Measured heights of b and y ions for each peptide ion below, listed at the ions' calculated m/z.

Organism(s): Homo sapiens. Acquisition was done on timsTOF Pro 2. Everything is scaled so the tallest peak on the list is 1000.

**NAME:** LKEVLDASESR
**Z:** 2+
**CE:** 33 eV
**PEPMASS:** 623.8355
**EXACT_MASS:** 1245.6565
MZ;rel. int.;ion
242.186;602;b2
371.229;684;b3
391.194;408;y3
470.297;245;b4
478.226;102;y4
549.263;510;y5
583.381;418;b5
664.290;908;y6
698.408;347;b6
769.445;286;b7
777.374;663;y7
856.477;112;b8
876.442;1000;y8
1005.485;418;y9

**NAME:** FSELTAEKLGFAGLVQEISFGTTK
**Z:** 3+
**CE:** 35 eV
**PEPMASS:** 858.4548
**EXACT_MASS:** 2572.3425
MZ;rel. int.;ion
364.150;278;b3
406.230;217;y4
477.234;124;b4
505.761;237;y9²⁺
555.295;598;y10²⁺
612.319;237;b11²⁺
640.330;1000;y6
649.319;113;b6
732.890;330;b14²⁺
753.414;485;y7
778.362;103;b7
782.424;217;b15²⁺
882.457;423;y8
910.975;639;b17²⁺
998.541;217;y19²⁺
1010.515;464;y9
1049.065;979;y20²⁺
1076.562;258;b10
1109.584;340;y10
1213.644;258;y23²⁺
1222.668;299;y11
1223.631;103;b11
1294.668;227;b12

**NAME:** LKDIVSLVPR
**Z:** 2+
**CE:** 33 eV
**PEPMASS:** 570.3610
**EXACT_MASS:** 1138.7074
MZ;rel. int.;ion
272.172;67;y2
357.213;570;b3
371.240;329;y3
470.297;665;b4
484.324;376;y4
569.366;396;b5
571.356;1000;y5
656.398;67;b6
670.425;443;y6
783.509;826;y7
898.536;557;y8
1026.631;403;y9

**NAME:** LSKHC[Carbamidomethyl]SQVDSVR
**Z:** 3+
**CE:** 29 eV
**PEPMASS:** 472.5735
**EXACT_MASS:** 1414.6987
MZ;rel. int.;ion
361.219;382;y3
476.246;1000;y4
544.251;576;y9²⁺
575.315;429;y5
608.299;126;y10²⁺
626.308;58;b5
651.815;707;y11²⁺
703.373;330;y6
790.405;382;y7
950.436;167;y8
1087.495;220;y9

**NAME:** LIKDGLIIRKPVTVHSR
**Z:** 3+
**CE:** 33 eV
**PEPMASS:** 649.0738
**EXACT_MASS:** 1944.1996
MZ;rel. int.;ion
355.270;451;b3
398.227;212;y7²⁺
511.840;195;b9²⁺
527.319;354;b5
540.325;186;y9²⁺
575.887;504;b10²⁺
596.867;1000;y10²⁺
599.326;221;y5
640.403;239;b6
653.409;682;y11²⁺
709.951;549;y12²⁺
738.462;620;y13²⁺
795.447;257;y7
795.976;584;y14²⁺
860.023;628;y15²⁺
916.565;319;y16²⁺
923.542;425;y8